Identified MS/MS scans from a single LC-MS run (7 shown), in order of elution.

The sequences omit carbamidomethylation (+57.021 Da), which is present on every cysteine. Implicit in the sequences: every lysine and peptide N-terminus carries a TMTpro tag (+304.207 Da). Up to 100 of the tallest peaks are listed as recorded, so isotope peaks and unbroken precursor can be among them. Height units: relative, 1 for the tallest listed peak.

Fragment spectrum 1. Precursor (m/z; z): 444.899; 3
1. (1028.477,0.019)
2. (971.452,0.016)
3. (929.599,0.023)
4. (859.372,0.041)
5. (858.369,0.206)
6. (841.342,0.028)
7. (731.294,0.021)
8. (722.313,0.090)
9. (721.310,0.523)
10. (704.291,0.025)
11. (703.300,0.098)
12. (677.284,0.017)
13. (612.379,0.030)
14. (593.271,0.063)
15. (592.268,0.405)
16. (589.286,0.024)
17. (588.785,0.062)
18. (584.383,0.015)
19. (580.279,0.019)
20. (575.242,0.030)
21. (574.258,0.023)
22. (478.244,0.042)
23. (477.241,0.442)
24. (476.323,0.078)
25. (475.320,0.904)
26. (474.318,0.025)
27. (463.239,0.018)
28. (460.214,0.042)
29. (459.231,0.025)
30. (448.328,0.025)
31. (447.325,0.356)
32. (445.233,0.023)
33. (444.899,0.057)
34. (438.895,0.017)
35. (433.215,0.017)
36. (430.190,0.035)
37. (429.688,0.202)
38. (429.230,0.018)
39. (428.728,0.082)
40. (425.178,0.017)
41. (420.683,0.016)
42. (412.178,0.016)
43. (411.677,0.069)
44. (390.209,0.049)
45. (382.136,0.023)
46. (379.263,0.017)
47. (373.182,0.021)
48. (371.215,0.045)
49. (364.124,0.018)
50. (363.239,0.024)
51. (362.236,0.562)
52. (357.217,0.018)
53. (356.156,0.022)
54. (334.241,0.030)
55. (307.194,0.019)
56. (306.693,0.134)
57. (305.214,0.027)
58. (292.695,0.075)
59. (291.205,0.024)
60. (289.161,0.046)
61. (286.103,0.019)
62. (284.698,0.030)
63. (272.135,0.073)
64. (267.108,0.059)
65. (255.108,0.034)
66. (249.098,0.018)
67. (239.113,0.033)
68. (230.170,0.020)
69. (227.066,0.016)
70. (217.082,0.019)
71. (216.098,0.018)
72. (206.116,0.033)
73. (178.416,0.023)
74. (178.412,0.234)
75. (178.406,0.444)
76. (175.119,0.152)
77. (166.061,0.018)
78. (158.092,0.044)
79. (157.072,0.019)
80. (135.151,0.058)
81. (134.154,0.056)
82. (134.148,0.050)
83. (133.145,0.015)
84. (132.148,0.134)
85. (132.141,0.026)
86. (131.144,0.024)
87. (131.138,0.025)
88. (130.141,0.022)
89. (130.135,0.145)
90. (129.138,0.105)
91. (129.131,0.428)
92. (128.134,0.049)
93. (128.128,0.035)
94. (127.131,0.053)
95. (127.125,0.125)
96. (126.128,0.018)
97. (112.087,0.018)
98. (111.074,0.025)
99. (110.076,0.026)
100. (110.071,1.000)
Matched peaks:
  175.12 y1+ +R
  289.16 y2+ +N
  390.21 y3+ +T
  477.24 y4+ +S
  592.27 y5+ +D
  721.31 y6+ +E
  858.37 y7+ +H
  429.69 y7++
  971.45 y8+ +I
  362.24 b1+ +G
  475.32 b2+ +I
  612.38 b3+ +H
  306.69 b3++
  371.22 b4++ +E
  428.73 b5++ +D
  158.09 y1-NH3+
  272.14 y2-NH3+
  373.18 y3-NH3+
  459.23 y4-H2O+
  460.21 y4-NH3+
  574.26 y5-H2O+
  575.24 y5-NH3+
  703.30 y6-H2O+
  704.29 y6-NH3+
  841.34 y7-NH3+
  420.68 y7-H2O++
  463.24 b6-H2O++
  334.24 a1+
  447.33 a2+
  584.38 a3+
  438.90 parent-H2O+++
  444.90 parent+++
  216.10 internal-TN
  239.11 internal-HE-CO
  249.10 internal-HE-H2O
  267.11 internal-HE
  364.12 internal-HED-H2O
  382.14 internal-HED
  110.07 imm(H)
  112.09 imm(R-NH3)
  305.21 cleaved tag
  126.13 reporter
  127.13 reporter
  127.13 reporter
  128.13 reporter
  128.13 reporter
  129.13 reporter
  129.14 reporter
  130.14 reporter
  130.14 reporter
  131.14 reporter
  131.14 reporter
  132.14 reporter
  132.15 reporter
  133.15 reporter
  134.15 reporter
  134.15 reporter
  135.15 reporter
  111.07 imm(H) M+1
  307.19 b3++ M+1
  363.24 b1+ M+1
  429.23 b5++ M+1
  430.19 y7++ M+1
  445.23 parent+++ M+1
  448.33 a2+ M+1
  476.32 b2+ M+1
  478.24 y4+ M+1
  593.27 y5+ M+1
  722.31 y6+ M+1
  859.37 y7+ M+1
ID: GIHEDSTNR
Estimated confidence: near certain, 99%

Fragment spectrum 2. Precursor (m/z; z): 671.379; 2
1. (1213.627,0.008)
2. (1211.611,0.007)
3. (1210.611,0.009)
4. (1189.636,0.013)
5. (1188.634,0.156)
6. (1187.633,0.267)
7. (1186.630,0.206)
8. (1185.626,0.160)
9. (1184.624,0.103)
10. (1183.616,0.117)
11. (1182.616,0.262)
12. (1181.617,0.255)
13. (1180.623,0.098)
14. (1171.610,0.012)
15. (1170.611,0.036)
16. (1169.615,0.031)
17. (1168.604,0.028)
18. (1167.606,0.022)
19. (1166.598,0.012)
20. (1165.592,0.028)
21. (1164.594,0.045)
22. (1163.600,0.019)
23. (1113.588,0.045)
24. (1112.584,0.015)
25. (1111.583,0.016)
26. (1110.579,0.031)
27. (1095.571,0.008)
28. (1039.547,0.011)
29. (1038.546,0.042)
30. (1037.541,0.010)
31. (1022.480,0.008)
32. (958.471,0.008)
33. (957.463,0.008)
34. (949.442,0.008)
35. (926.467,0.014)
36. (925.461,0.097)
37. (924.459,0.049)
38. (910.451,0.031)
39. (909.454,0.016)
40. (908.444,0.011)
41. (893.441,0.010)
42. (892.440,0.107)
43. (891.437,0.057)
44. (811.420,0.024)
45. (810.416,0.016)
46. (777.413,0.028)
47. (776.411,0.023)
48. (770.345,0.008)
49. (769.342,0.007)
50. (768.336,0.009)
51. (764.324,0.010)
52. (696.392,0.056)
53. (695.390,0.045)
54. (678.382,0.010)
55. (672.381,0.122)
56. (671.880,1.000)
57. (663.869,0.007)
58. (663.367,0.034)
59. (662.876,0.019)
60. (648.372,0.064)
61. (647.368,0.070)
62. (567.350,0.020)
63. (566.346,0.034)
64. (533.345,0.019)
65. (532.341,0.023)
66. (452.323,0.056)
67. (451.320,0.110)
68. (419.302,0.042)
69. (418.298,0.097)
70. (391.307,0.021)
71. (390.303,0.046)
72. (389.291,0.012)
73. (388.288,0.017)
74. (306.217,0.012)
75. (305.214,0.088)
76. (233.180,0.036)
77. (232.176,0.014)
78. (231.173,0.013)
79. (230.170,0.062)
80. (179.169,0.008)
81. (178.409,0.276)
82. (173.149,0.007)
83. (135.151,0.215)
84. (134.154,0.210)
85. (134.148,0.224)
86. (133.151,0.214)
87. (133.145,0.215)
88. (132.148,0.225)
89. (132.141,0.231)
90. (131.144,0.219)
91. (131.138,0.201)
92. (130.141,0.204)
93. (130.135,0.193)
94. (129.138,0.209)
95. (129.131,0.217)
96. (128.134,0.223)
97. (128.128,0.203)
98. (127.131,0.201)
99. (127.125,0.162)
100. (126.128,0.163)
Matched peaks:
  451.32 y1+ +K
  566.35 y2+ +D
  695.39 y3+ +E
  810.42 y4+ +D
  924.46 y6+ +GG
  418.30 b1+ +L
  532.34 b3+ +GG
  647.37 b4+ +D
  776.41 b5+ +E
  891.44 b6+ +D
  390.30 a1+
  305.21 cleaved tag
  126.13 reporter
  127.13 reporter
  127.13 reporter
  128.13 reporter
  128.13 reporter
  129.13 reporter
  129.14 reporter
  130.14 reporter
  130.14 reporter
  131.14 reporter
  131.14 reporter
  132.14 reporter
  132.15 reporter
  133.15 reporter
  133.15 reporter
  134.15 reporter
  134.15 reporter
  135.15 reporter
  306.22 cleaved tag M+1
  391.31 a1+ M+1
  419.30 b1+ M+1
  452.32 y1+ M+1
  567.35 y2+ M+1
ID: LGGDEDK
Estimated confidence: very likely, 95%

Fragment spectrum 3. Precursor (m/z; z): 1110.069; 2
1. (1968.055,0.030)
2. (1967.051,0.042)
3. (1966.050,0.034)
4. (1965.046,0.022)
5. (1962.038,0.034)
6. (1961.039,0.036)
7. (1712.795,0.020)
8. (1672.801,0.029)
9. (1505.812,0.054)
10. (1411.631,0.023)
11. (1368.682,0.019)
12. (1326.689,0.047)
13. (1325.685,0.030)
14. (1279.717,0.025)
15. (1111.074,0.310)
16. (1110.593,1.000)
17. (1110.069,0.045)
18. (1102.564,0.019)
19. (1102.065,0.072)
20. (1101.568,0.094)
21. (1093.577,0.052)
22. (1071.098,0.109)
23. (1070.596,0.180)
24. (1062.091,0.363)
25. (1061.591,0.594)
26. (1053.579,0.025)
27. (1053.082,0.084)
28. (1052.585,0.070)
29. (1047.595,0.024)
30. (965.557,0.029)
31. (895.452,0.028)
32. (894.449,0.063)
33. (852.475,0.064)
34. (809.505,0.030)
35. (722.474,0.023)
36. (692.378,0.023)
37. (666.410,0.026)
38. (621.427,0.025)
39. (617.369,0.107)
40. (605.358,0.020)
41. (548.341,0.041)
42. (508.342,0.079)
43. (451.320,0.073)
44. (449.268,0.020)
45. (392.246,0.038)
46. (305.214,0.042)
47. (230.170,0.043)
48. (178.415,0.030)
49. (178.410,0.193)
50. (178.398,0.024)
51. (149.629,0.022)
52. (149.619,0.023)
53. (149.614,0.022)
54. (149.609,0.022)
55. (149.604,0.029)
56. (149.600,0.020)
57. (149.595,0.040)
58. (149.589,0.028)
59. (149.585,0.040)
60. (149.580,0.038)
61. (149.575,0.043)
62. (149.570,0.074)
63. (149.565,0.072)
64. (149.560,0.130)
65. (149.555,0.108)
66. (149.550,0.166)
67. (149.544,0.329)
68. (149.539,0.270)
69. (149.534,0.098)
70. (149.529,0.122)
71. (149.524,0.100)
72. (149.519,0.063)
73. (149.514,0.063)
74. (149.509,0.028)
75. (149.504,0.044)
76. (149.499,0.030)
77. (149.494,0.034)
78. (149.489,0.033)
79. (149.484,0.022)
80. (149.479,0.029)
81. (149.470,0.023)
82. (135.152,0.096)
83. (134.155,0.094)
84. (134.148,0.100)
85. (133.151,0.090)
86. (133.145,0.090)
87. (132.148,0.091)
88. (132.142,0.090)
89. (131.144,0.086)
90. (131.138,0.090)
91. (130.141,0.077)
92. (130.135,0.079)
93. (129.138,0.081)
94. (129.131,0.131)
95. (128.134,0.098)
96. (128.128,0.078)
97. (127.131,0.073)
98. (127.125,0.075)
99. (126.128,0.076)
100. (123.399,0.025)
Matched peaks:
  451.32 y1+ +K
  508.34 y2+ +G
  621.43 y3+ +L
  722.47 y4+ +T
  809.51 y5+ +S
  1325.69 y10+
  392.25 b1+ +S
  449.27 b2+ +G
  548.34 b3+ +V
  605.36 b4+ +G
  894.45 b7+ +SSD
  1110.07 parent++
  305.21 cleaved tag
  126.13 reporter
  127.13 reporter
  127.13 reporter
  128.13 reporter
  128.13 reporter
  129.13 reporter
  129.14 reporter
  130.14 reporter
  130.14 reporter
  131.14 reporter
  131.14 reporter
  132.14 reporter
  132.15 reporter
  133.15 reporter
  133.15 reporter
  134.15 reporter
  134.16 reporter
  135.15 reporter
  895.45 b7+ M+1
  1326.69 y10+ M+1
ID: SGVGSSDGNSEESTLGK
Estimated confidence: very likely, 90%

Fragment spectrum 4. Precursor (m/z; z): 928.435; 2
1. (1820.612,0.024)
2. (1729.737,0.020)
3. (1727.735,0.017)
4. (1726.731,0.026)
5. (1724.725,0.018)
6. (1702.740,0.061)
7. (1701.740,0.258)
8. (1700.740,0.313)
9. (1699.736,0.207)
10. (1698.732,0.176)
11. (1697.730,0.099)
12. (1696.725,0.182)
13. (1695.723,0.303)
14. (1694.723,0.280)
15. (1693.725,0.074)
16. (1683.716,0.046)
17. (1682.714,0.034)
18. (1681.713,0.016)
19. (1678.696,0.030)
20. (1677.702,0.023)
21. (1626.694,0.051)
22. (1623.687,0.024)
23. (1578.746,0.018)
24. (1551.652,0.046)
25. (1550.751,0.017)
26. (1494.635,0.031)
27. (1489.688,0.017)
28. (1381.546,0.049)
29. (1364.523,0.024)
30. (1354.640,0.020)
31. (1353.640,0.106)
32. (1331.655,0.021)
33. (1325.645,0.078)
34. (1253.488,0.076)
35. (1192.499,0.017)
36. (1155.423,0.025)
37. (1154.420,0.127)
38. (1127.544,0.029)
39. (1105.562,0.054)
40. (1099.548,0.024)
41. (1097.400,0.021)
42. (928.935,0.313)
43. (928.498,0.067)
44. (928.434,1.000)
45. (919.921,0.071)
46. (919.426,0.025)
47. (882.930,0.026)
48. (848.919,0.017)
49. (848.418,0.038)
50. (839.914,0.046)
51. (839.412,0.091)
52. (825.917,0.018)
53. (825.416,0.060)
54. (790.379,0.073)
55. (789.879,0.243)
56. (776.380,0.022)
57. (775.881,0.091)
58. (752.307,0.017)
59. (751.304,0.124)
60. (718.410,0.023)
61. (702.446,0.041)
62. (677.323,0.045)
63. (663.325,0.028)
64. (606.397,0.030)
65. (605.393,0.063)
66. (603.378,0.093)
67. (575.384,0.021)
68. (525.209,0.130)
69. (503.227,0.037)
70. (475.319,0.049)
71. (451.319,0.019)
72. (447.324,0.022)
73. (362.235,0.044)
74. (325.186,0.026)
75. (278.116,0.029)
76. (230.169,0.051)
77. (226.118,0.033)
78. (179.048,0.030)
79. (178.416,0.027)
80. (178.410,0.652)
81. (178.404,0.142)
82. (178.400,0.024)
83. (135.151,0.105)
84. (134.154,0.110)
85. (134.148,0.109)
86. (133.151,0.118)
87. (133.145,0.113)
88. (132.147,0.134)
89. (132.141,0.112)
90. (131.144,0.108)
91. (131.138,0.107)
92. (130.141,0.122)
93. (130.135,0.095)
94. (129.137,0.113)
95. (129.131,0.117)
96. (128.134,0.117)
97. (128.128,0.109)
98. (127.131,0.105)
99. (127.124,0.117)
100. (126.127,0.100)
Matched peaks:
  179.05 y1+ +C
  278.12 y2+ +V
  503.23 y4+ +PQ
  751.30 y6+ +PE[+21.9819]
  1097.40 y9+ +GCE
  1154.42 y10+ +G
  1253.49 y11+ +V
  1381.55 y12+ +Q
  1494.64 y13+ +L
  362.24 b1+ +G
  475.32 b2+ +L
  603.38 b3+ +Q
  702.45 b4+ +V
  1105.56 b8+
  1353.64 b10+ +PE[+21.9819]
  1578.75 b12+ +PQ
  1364.52 y12-NH3+
  447.32 a2+
  575.38 a3+
  1325.65 a10+
  1550.75 a12+
  919.43 parent-H2O++
  919.92 parent-NH3++
  928.43 parent++
  325.19 internal-PQV
  126.13 reporter
  127.12 reporter
  127.13 reporter
  128.13 reporter
  128.13 reporter
  129.13 reporter
  129.14 reporter
  130.14 reporter
  130.14 reporter
  131.14 reporter
  131.14 reporter
  132.14 reporter
  132.15 reporter
  133.15 reporter
  133.15 reporter
  134.15 reporter
  134.15 reporter
  135.15 reporter
  752.31 y6+ M+1
  928.94 parent++ M+1
  1155.42 y10+ M+1
  1354.64 b10+ M+1
ID: GLQVGGCEPEPQVC plus a sodium ion in place of a proton (+21.982 Da), site not determined
Estimated confidence: very likely, 90%

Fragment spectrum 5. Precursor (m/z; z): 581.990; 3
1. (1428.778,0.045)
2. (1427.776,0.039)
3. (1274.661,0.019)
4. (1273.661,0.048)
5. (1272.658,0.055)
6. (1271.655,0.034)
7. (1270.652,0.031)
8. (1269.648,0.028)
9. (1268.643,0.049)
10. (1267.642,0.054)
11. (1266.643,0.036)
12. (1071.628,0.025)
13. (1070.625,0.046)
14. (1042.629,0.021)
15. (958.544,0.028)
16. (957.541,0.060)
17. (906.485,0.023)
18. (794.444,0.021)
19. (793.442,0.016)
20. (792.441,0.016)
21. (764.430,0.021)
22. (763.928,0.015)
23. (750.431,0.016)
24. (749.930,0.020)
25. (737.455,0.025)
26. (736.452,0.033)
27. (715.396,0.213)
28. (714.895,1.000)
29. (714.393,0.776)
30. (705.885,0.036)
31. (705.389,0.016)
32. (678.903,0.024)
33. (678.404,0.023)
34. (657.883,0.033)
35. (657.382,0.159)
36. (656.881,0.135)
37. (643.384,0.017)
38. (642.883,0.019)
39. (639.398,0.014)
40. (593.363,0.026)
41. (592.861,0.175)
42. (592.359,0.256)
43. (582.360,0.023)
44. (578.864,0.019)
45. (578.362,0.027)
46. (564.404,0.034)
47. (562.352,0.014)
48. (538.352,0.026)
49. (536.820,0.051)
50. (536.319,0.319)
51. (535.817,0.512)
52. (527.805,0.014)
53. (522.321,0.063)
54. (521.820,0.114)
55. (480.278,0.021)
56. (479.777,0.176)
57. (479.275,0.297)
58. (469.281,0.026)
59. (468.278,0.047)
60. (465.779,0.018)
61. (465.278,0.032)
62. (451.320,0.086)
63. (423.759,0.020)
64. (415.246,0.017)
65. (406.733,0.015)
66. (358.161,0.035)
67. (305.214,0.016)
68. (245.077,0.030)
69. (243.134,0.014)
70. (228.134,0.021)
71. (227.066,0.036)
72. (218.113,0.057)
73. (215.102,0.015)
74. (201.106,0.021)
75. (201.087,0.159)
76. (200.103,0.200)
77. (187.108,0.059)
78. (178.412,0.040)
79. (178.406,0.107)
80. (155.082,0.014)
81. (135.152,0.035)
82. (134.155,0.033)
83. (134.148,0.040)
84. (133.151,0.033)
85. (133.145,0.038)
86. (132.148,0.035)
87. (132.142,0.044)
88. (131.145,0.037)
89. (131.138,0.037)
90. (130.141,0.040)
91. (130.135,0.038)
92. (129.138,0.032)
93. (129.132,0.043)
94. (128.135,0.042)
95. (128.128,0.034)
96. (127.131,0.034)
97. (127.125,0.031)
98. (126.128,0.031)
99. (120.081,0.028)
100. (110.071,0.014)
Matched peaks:
  218.11 y2+ +QA
  415.25 b5++
  957.54 b6+ +Q
  479.28 b6++
  1070.63 b7+ +L
  535.82 b7++
  592.36 b8++ +L
  656.88 b9++ +E
  1427.78 b10+ +D
  714.39 b10++
  763.93 b11++ +V
  200.10 y2-H2O+
  201.09 y2-NH3+
  406.73 b5-NH3++
  705.39 b10-H2O++
  705.89 b10-NH3++
  1042.63 a7+
  187.11 internal-DV-CO
  215.10 internal-DV
  227.07 internal-ED-H2O
  228.13 internal-VQ
  243.13 internal-LE
  245.08 internal-ED
  358.16 internal-LED
  305.21 cleaved tag
  126.13 reporter
  127.13 reporter
  127.13 reporter
  128.13 reporter
  128.14 reporter
  129.13 reporter
  129.14 reporter
  130.14 reporter
  130.14 reporter
  131.14 reporter
  131.15 reporter
  132.14 reporter
  132.15 reporter
  133.15 reporter
  133.15 reporter
  134.15 reporter
  134.16 reporter
  135.15 reporter
  201.11 y2-H2O+ M+1
  479.78 b6++ M+1
  480.28 b6++ M+2
  536.32 b7++ M+1
  536.82 b7++ M+2
  592.86 b8++ M+1
  593.36 b8++ M+2
  657.38 b9++ M+1
  657.88 b9++ M+2
  714.90 b10++ M+1
  715.40 b10++ M+2
  764.43 b11++ M+1
  958.54 b6+ M+1
  1071.63 b7+ M+1
  1428.78 b10+ M+1
ID: RPEAAQLLEDVQA
Estimated confidence: near certain, 99%

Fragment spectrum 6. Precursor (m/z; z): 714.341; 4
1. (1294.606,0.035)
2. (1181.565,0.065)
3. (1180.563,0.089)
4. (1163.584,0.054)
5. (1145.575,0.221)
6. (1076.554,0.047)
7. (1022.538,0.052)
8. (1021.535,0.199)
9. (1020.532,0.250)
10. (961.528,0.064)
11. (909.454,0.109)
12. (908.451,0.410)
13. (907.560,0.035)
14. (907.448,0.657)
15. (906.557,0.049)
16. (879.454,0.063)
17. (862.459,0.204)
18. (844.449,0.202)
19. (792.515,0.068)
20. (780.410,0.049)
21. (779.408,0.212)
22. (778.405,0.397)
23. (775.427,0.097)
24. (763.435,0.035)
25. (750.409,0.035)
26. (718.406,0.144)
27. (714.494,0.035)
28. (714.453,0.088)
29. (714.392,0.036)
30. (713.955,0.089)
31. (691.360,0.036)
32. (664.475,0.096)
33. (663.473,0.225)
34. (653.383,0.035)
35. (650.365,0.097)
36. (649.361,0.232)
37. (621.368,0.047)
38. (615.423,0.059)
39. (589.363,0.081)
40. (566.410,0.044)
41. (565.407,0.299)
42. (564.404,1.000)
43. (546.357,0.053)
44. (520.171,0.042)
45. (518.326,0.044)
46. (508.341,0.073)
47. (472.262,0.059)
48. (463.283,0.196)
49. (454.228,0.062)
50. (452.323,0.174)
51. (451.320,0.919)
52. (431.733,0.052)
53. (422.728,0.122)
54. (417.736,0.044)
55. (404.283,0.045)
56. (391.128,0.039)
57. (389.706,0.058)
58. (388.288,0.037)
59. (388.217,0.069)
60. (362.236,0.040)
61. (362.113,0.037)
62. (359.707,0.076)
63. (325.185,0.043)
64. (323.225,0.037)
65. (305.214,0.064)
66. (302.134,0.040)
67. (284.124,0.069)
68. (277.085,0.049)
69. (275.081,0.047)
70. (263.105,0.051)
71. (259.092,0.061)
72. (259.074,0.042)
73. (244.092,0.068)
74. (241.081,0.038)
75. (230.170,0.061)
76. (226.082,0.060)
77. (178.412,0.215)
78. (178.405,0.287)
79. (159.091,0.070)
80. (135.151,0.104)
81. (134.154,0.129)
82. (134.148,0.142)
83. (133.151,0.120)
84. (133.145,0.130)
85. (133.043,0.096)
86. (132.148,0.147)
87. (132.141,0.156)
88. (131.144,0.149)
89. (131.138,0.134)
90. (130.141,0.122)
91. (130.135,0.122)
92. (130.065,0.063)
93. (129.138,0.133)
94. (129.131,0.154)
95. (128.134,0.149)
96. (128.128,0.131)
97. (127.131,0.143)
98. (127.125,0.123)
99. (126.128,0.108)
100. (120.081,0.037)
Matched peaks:
  451.32 y1+ +K
  564.40 y2+ +L
  663.47 y3+ +V
  792.52 y4+ +E
  906.56 y5+ +N
  362.24 b1+ +G
  463.28 b2+ +T
  649.36 b3+ +W
  778.41 b4+ +E
  907.45 b5+ +E
  1020.53 b6+ +L
  1180.56 b7+ +C
  1294.61 b8+ +N
  621.37 a3+
  750.41 a4+
  879.45 a5+
  226.08 internal-EN-H2O
  241.08 internal-EE-H2O
  244.09 internal-EN
  259.07 internal-EM[+15.9949]-H2O
  259.09 internal-EE
  275.08 internal-CN
  277.09 internal-EM[+15.9949]
  362.11 internal-CNS
  391.13 internal-M[+15.9949]EN
  520.17 internal-EM[+15.9949]EN
  133.04 imm(C(cam))
  159.09 imm(W)
  305.21 cleaved tag
  126.13 reporter
  127.13 reporter
  127.13 reporter
  128.13 reporter
  128.13 reporter
  129.13 reporter
  129.14 reporter
  130.14 reporter
  130.14 reporter
  131.14 reporter
  131.14 reporter
  132.14 reporter
  132.15 reporter
  133.15 reporter
  133.15 reporter
  134.15 reporter
  134.15 reporter
  135.15 reporter
  452.32 y1+ M+1
  565.41 y2+ M+1
  566.41 y2+ M+2
  650.37 b3+ M+1
  664.48 y3+ M+1
  779.41 b4+ M+1
  780.41 b4+ M+2
  907.56 y5+ M+1
  908.45 b5+ M+1
  909.45 b5+ M+2
  1021.54 b6+ M+1
  1022.54 b6+ M+2
  1181.57 b7+ M+1
ID: GTWEELCNSCEM[+15.9949]ENEVLK via the M+2 peak
Estimated confidence: near certain, 99%

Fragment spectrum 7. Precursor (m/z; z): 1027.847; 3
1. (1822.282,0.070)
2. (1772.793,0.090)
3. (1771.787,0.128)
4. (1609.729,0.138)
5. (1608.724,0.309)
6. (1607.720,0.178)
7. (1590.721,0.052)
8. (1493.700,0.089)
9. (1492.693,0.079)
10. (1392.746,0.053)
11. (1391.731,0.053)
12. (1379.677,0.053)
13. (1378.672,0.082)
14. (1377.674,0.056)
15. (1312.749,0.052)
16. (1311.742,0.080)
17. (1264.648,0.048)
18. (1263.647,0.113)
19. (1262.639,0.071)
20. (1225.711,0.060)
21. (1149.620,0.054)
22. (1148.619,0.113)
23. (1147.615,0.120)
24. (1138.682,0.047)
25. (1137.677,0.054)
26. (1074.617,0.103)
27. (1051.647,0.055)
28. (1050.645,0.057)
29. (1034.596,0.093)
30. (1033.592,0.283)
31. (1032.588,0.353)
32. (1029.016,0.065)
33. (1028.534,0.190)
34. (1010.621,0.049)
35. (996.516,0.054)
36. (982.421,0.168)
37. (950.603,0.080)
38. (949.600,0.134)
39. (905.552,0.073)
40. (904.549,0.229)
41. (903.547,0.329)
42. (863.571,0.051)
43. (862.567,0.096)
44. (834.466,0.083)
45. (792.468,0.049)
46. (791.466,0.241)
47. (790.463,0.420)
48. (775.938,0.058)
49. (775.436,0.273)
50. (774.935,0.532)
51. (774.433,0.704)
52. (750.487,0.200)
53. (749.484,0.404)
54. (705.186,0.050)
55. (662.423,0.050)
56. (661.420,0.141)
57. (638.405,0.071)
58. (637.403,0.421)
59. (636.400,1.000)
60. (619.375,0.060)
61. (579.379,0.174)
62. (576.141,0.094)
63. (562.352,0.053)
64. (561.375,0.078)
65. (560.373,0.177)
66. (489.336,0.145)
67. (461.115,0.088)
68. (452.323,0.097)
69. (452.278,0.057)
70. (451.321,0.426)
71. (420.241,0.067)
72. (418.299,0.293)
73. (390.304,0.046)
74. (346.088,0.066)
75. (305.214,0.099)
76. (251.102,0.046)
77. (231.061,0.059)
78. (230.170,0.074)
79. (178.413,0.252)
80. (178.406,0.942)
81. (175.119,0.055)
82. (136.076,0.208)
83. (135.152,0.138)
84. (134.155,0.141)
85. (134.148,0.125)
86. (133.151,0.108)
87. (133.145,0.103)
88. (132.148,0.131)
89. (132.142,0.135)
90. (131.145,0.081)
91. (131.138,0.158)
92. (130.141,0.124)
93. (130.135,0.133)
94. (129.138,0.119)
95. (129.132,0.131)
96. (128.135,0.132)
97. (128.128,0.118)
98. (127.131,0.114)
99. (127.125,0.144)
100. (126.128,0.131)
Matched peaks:
  451.32 y1+ +K
  579.38 y2+ +Q
  636.40 y3+ +G
  749.48 y4+ +L
  862.57 y5+ +L
  949.60 y6+ +S
  1050.65 y7+ +T
  1137.68 y8+ +S
  1311.74 y10+ +SS
  418.30 b1+ +I
  489.34 b2+ +A
  560.37 b3+ +A
  661.42 b4+ +T
  790.46 b5+ +E
  903.55 b6+ +L
  1032.59 b7+ +E
  1147.62 b8+ +D
  1262.64 b9+ +D
  1377.67 b10+ +D
  1492.69 b11+ +D
  1607.72 b12+ +D
  562.35 y2-NH3+
  619.38 y3-NH3+
  390.30 a1+
  231.06 internal-DD
  251.10 internal-YS
  346.09 internal-DDD
  461.12 internal-DDDD
  136.08 imm(Y)
  305.21 cleaved tag
  126.13 reporter
  127.13 reporter
  127.13 reporter
  128.13 reporter
  128.14 reporter
  129.13 reporter
  129.14 reporter
  130.14 reporter
  130.14 reporter
  131.14 reporter
  131.15 reporter
  132.14 reporter
  132.15 reporter
  133.15 reporter
  133.15 reporter
  134.15 reporter
  134.16 reporter
  135.15 reporter
  452.32 y1+ M+1
  561.38 b3+ M+1
  637.40 y3+ M+1
  638.41 y3+ M+2
  662.42 b4+ M+1
  750.49 y4+ M+1
  791.47 b5+ M+1
  792.47 b5+ M+2
  863.57 y5+ M+1
  904.55 b6+ M+1
  905.55 b6+ M+2
  950.60 y6+ M+1
  1033.59 b7+ M+1
  1034.60 b7+ M+2
  1051.65 y7+ M+1
  1138.68 y8+ M+1
  1148.62 b8+ M+1
  1149.62 b8+ M+2
  1312.75 y10+ M+1
  1378.67 b10+ M+1
  1379.68 b10+ M+2
  1493.70 b11+ M+1
  1608.72 b12+ M+1
  1609.73 b12+ M+2
ID: IAATELEDDDDDYSSSTSLLGQK
Estimated confidence: near certain, 99%

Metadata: Derived from Homo sapiens. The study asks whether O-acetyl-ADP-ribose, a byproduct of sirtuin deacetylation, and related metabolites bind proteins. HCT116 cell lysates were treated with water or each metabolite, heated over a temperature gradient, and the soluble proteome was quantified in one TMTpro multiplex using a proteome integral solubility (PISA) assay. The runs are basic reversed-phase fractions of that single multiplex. Recorded for this sample: strain: HCT116; material: cell lysate; extract: soluble fraction after 48-58 °C heat gradient; multiplexed treatments: water control, O-acetyl-ADP-ribose, ADP-ribose, nicotinamide, NAD, AMP (1 mM each). The protease used was trypsin. Instrument: Orbitrap Fusion Lumos, HCD.